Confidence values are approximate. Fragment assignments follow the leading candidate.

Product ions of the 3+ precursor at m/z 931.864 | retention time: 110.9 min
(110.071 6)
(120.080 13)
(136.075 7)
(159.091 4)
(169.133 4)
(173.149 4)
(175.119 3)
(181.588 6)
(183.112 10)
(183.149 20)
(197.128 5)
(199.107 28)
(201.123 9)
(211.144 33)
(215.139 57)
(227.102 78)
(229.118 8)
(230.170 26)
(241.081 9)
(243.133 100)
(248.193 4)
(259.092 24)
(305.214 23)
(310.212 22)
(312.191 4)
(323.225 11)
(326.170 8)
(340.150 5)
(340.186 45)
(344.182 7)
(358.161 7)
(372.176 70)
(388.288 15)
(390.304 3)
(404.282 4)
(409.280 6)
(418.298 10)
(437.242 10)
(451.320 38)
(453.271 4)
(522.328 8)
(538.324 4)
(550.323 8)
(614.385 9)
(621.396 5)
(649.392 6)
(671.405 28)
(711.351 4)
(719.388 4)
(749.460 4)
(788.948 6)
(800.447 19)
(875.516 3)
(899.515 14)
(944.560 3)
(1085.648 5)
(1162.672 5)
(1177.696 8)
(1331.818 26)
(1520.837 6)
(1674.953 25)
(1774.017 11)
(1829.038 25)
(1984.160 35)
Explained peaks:
- 451.320: y1
- 614.385: y2
- 671.405: y3
- 800.447: y4
- 899.515: y5
- 1331.818: y6
- 1674.953: y9
- 1774.017: y10
- 1984.160: y12
- 243.133: b2
- 372.176: b3
- 215.139: a2
- 344.182: a3
- 169.133: int. VP-CO
- 183.149: int. LP-CO
- 197.128: int. VP
- 199.107: int. PE-CO
- 201.123: int. EV-CO
- 211.144: int. LP
- 227.102: int. PE
- 229.118: int. EV
- 241.081: int. EE-H2O
- 259.092: int. EE
- 310.212: int. PLV
- 326.170: int. EVP
- 340.150: int. EEV-H2O
- 340.186: int. PEL
- 358.161: int. EEV
- 409.280: int. PLVV
- 437.242: int. PELP
- 453.271: int. ELPL
- 538.324: int. PLVVE
- 550.323: int. PELPL
- 649.392: int. PELPLV
- 136.075: imm(Y)
- 305.214: tag ion
Proposed peptides:
  IEEVPELPLVVEDK(tmtpro)VEGYK(tmtpro), probability 99%
Modified residues: a TMTpro tag on K14 and a TMTpro tag on K19
Backbone bonds with an ion: 11 of 18
Species: Mus musculus

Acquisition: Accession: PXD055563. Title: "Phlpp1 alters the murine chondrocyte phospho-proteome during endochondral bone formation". Material from Mus musculus was analysed. Sample conditions: material: chondrocytes; extract: total protein (unenriched); fraction: 06. enzyme=trypsin. Measurements were performed with Orbitrap Fusion Lumos as the instrument.